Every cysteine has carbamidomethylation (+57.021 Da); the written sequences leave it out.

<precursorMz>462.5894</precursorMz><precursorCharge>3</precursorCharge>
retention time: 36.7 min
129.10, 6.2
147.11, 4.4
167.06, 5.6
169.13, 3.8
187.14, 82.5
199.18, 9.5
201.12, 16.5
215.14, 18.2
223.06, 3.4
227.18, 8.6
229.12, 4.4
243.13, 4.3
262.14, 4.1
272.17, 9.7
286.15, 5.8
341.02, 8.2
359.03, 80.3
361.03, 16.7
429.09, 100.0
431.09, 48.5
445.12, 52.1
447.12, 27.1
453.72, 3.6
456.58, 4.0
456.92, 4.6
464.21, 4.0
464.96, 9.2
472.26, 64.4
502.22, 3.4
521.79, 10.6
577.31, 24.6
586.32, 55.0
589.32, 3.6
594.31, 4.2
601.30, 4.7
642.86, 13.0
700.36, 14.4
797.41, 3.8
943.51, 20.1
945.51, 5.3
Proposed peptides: {"TIEVPEKDLVDK": 0.99}
Modified residues: none
Molecular formula: C61H104N14O22
Share of listed intensity explained: 44%
Bond coverage: 7 of 11
Measured neutral mass: 1384.746 Da
What each peak is: 187.14 [a2], 472.26 [y8(2+)], 586.32 [y10(2+)], 577.31 [y10-H2O(2+)], 943.51 [y8], 215.14 [b2], 201.12 [internal EV-CO], 642.86 [y11(2+)], 521.79 [y9(2+)], 129.10 [y1-H2O], 456.92 [prec-NH3(3+)], 147.11 [y1], 229.12 [internal EV], 243.13 [internal IE], 262.14 [y2], 456.58 [prec-H2O(3+)], 589.32 [y5]

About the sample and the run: Sample from Homo sapiens. Fragment ions were generated by HCD.